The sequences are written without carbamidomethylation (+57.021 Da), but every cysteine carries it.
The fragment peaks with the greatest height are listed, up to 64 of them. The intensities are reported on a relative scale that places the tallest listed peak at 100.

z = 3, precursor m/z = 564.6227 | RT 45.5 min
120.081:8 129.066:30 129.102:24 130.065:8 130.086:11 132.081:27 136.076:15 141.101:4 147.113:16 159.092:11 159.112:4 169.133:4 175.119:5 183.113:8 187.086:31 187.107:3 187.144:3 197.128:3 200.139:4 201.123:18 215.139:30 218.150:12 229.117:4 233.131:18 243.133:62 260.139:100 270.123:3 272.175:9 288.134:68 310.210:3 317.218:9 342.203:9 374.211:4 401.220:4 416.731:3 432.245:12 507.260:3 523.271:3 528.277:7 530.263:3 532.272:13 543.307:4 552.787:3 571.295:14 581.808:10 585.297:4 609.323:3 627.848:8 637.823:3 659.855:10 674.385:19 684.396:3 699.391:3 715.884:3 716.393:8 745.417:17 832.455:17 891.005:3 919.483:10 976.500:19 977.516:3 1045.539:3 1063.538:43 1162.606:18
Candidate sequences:
  TWIEVSGSSAK(+114.04)DVAK	firm, 99%
Modified residues: a diglycine remnant of ubiquitin on K11
Formula: C73H118N20O26
Bonds covered: 13 of 14
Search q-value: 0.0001
Measured neutral mass: 1690.846 Da
Stretches of unproven order: T1-W2
Fragment ions:
129.102,y1-H2O
130.086,y1-NH3
147.113,y1
159.092,imm W
159.112,y3²⁺
187.107,int. VS
200.139,y2-H2O
201.123,y2-NH3
215.139,int. IE-CO
218.150,y2
229.117,int. EV
243.133,int. IE
260.139,a2
270.123,b2-H2O
288.134,b2
317.218,y3
342.203,int. IEV
401.220,b3
416.731,y7²⁺
432.245,y4
523.271,y10-H2O²⁺
528.277,int. AK(+114.04)DV
530.263,b4
532.272,y10²⁺
581.808,y11²⁺
637.823,y12-NH3²⁺
674.385,y5
745.417,y6
832.455,y7
919.483,y8
976.500,y9
1045.539,y10-H2O
1063.538,y10
1162.606,y11

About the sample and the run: Organism: Mus musculus. The study profiles protein ubiquitination in mouse macrophages polarized by different stimuli. Macrophages treated with PBS (control), LPS (pro-inflammatory) or IL-4 (alternative stimulation) were subjected to ubiquitin-remnant (K-ε-GG) peptide enrichment and label-free LC-MS/MS, one run per condition. Protease: trypsin. Note that the data were acquired on Q Exactive with HCD fragmentation.